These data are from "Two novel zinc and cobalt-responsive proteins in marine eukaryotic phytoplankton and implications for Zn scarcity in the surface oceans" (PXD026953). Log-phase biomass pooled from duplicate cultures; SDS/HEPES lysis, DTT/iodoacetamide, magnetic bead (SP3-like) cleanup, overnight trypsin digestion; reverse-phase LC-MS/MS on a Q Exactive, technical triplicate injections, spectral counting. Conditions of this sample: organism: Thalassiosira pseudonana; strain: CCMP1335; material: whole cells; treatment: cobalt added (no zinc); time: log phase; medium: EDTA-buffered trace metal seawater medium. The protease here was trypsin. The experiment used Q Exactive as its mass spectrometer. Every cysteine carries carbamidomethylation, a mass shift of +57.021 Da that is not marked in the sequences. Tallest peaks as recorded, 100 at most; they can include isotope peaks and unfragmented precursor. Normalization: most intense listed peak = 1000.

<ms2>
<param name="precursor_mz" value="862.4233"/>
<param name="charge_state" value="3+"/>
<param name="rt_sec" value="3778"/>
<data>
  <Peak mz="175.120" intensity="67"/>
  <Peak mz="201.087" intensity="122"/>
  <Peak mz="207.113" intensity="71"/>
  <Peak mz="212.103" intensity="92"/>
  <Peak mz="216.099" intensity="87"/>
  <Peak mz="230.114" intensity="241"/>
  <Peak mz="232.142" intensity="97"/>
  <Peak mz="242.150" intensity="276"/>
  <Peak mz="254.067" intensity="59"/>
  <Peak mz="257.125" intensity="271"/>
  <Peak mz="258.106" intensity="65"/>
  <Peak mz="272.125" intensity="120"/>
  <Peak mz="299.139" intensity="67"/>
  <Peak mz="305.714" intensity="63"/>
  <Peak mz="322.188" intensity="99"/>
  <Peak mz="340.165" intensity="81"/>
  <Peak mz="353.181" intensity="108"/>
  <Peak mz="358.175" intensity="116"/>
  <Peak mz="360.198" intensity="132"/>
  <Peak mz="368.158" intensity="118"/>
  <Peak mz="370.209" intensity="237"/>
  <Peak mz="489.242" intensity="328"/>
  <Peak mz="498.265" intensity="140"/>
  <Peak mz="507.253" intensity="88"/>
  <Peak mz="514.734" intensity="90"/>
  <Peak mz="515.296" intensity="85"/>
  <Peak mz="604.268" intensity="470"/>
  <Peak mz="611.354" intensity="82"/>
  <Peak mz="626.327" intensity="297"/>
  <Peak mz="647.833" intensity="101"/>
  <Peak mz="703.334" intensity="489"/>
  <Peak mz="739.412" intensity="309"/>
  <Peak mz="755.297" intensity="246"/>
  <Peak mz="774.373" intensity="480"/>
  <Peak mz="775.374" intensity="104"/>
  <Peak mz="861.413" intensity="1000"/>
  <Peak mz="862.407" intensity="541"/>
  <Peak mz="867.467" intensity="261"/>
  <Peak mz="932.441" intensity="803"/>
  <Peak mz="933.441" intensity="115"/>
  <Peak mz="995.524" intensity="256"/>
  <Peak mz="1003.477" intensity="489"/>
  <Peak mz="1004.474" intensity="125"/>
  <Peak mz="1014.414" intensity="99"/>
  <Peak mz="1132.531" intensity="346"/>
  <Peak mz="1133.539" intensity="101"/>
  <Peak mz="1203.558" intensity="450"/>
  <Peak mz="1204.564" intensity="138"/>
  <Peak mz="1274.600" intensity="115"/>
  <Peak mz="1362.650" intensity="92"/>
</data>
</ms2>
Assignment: LQQQQLQQTQSAAEAASAVDEQGR
Estimated confidence: 0.99
Modifications: none
Formula: C104H173N35O42
Theoretical neutral mass: 2584.2477 Da
Precursor error: +0.1 ppm
Intensity explained: 72%
Protein match: Uncharacterized protein (THAPSDRAFT_9419, B8CB99)
Position in protein: 163-186
Order taken from the database: L1-Q2, T9-S11, A16-S17
Identified fragments: 175.12 is y1, 201.09 is internal AE, 212.10 is internal QT-18, 216.10 is internal QS, 230.11 is internal QT, 232.14 is y2, 242.15 is b2, 257.13 is internal QQ, 258.11 is internal EQ, 272.13 is internal AAE, 353.18 is b3-17, 358.18 is internal QQT, 360.20 is y3, 370.21 is b3, 489.24 is y4, 498.27 is b4, 604.27 is y5, 626.33 is b5, 703.33 is y6, 739.41 is b6, 774.37 is y7, 775.37 is y7+i, 867.47 is b7, 932.44 is y9, 933.44 is y9+i, 995.52 is b8, 1003.48 is y10, 1004.47 is y10+i, 1132.53 is y11, 1133.54 is y11+i, 1203.56 is y12, 1204.56 is y12+i, 1274.60 is y13